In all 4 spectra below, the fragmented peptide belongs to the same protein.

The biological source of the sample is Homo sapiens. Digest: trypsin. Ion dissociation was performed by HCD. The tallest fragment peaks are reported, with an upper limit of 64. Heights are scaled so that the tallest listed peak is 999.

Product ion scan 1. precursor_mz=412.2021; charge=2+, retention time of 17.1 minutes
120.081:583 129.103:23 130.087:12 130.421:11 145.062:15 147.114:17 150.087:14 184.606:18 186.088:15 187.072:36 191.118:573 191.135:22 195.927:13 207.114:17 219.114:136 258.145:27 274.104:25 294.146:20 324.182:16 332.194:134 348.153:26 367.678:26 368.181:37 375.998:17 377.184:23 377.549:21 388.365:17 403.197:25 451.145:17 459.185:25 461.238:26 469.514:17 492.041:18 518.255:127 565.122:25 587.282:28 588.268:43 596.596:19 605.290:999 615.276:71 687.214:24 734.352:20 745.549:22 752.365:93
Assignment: AFSGEGQK
Assignment confidence: firm, 99%
Fragment annotation:
120.081 583 imm. F
129.103 23 y1-18
130.087 12 y1-17
130.421 11 unknown
145.062 15 SG internal
147.114 17 y1
150.087 14 unknown
184.606 18 unknown
186.088 15 GQ internal
187.072 36 GE internal
191.118 573 a2
191.135 22 unknown
195.927 13 unknown
207.114 17 unknown
219.114 136 b2
258.145 27 y2-17
274.104 25 SGE internal
294.146 20 y6-18^2
324.182 16 unknown
332.194 134 y3
348.153 26 unknown
367.678 26 y7-18^2
368.181 37 unknown
375.998 17 unknown
377.184 23 unknown
377.549 21 unknown
388.365 17 unknown
403.197 25 parent-18^2
451.145 17 unknown
459.185 25 unknown
461.238 26 y4
469.514 17 unknown
492.041 18 unknown
518.255 127 y5
565.122 25 unknown
587.282 28 y6-18
588.268 43 y6-17
596.596 19 unknown
605.290 999 y6
615.276 71 unknown
687.214 24 unknown
734.352 20 y7-18
745.549 22 unknown
752.365 93 y7

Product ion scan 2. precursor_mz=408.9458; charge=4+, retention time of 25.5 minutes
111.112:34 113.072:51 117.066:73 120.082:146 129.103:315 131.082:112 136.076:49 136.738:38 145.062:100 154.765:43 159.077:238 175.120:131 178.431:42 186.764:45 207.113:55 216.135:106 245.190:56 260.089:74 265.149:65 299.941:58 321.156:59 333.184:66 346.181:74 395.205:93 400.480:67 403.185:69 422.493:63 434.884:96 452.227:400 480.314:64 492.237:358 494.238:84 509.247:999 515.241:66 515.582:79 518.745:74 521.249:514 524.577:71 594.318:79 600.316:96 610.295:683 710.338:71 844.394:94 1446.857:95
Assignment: ASGDDKSKSFTGGGYR
Assignment confidence: firm, 99%
Fragment annotation:
111.112 34 unknown
113.072 51 unknown
117.066 73 SG-28 internal
120.082 146 imm. F
129.103 315 unknown
131.082 112 a2
136.076 49 imm. Y
136.738 38 unknown
145.062 100 SG internal
154.765 43 unknown
159.077 238 b2
175.120 131 y1
178.431 42 unknown
186.764 45 unknown
207.113 55 unknown
216.135 106 KS internal
245.190 56 unknown
260.089 74 SGD internal
265.149 65 unknown
299.941 58 unknown
321.156 59 y2-17
333.184 66 unknown
346.181 74 unknown
395.205 93 y3
400.480 67 unknown
403.185 69 unknown
422.493 63 unknown
434.884 96 y12^3
452.227 400 y4
480.314 64 unknown
492.237 358 y14^3
494.238 84 unknown
509.247 999 y5
515.241 66 unknown
515.582 79 unknown
518.745 74 unknown
521.249 514 y15^3
524.577 71 unknown
594.318 79 y11^2
600.316 96 unknown
610.295 683 y6
710.338 71 unknown
844.394 94 y8
1446.857 95 unknown

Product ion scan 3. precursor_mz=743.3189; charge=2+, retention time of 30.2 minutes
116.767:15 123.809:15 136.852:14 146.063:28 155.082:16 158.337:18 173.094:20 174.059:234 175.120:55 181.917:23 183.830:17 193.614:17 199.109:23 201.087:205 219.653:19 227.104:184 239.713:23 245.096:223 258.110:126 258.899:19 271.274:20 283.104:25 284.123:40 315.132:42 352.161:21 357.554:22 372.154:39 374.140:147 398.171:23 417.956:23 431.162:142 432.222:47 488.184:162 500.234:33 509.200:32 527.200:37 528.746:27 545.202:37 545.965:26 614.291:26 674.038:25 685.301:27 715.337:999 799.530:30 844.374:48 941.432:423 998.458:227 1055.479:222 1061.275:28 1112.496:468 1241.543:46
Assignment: (ac)-MAEGGGPEPGEQER
Assignment confidence: firm, 99%
Fragment annotation:
116.767 15 unknown
123.809 15 unknown
136.852 14 unknown
146.063 28 a1
155.082 16 GP internal
158.337 18 unknown
173.094 20 AE-28 internal
174.059 234 b1
175.120 55 y1
181.917 23 unknown
183.830 17 unknown
193.614 17 unknown
199.109 23 PE-28 internal
201.087 205 AE internal
219.653 19 unknown
227.104 184 PE internal
239.713 23 unknown
245.096 223 b2
258.110 126 EQ internal
258.899 19 unknown
271.274 20 unknown
283.104 25 unknown
284.123 40 GPE internal
315.132 42 GEQ internal
352.161 21 unknown
357.554 22 unknown
372.154 39 unknown
374.140 147 b3
398.171 23 unknown
417.956 23 unknown
431.162 142 b4
432.222 47 y3
488.184 162 b5
500.234 33 unknown
509.200 32 unknown
527.200 37 b6-18
528.746 27 unknown
545.202 37 b6
545.965 26 unknown
614.291 26 unknown
674.038 25 unknown
685.301 27 unknown
715.337 999 y6
799.530 30 unknown
844.374 48 y7
941.432 423 y8
998.458 227 y9
1055.479 222 y10
1061.275 28 unknown
1112.496 468 y11
1241.543 46 y12

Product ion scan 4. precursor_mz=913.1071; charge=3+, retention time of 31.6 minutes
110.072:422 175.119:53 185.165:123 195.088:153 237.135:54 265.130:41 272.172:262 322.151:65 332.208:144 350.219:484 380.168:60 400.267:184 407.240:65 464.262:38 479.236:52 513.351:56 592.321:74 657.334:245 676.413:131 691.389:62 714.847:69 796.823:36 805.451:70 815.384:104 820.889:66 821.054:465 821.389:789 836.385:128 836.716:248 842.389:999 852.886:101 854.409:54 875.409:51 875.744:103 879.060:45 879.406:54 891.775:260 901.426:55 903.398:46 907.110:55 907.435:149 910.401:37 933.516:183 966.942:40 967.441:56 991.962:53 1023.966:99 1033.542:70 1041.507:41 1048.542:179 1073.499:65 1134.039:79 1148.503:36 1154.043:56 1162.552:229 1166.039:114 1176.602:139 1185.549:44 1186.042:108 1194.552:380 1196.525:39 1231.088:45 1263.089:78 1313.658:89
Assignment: LVHGGQVNLDM(ox)EDHQDQEYIKPR
Assignment confidence: firm, 99%
Fragment annotation:
110.072 422 imm. H
175.119 53 y1
185.165 123 a2
195.088 153 HG internal
237.135 54 VH internal
265.130 41 unknown
272.172 262 y2
322.151 65 unknown
332.208 144 b3-18
350.219 484 b3
380.168 60 HGGQ internal
400.267 184 y3
407.240 65 b4
464.262 38 b5
479.236 52 unknown
513.351 56 y4
592.321 74 b6
657.334 245 y10^2
676.413 131 y5
691.389 62 b7
714.847 69 y11^2
796.823 36 unknown
805.451 70 y6
815.384 104 unknown
820.889 66 y13-64^2
821.054 465 unknown
821.389 789 unknown
836.385 128 b15-18^2
836.716 248 unknown
842.389 999 y21^3
852.886 101 y13^2
854.409 54 unknown
875.409 51 y22^3
875.744 103 y22^3 iso1
879.060 45 unknown
879.406 54 unknown
891.775 260 parent-64^3
901.426 55 unknown
903.398 46 unknown
907.110 55 parent-18^3
907.435 149 parent-17^3
910.401 37 y14^2
933.516 183 y7
966.942 40 unknown
967.441 56 unknown
991.962 53 y16-64^2
1023.966 99 y16^2
1033.542 70 b10
1041.507 41 unknown
1048.542 179 y8
1073.499 65 y17^2
1134.039 79 y19-64^2
1148.503 36 unknown
1154.043 56 unknown
1162.552 229 y20-64^2
1166.039 114 y19^2
1176.602 139 y9
1185.549 44 y20-18^2
1186.042 108 y20-17^2
1194.552 380 y20^2
1196.525 39 unknown
1231.088 45 unknown
1263.089 78 y21^2
1313.658 89 y10

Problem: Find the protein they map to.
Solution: UBX domain-containing protein 2B (UBXN2B, Q14CS0).

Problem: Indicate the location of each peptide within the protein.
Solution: MAEGGGPEPGEQER (1-14), ASGDDKSKSFTGGGYR (106-121), LVHGGQVNLDMEDHQDQEYIKPR (187-209), AFSGEGQK (214-221).

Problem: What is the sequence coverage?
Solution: 18% (61 of 331 residues).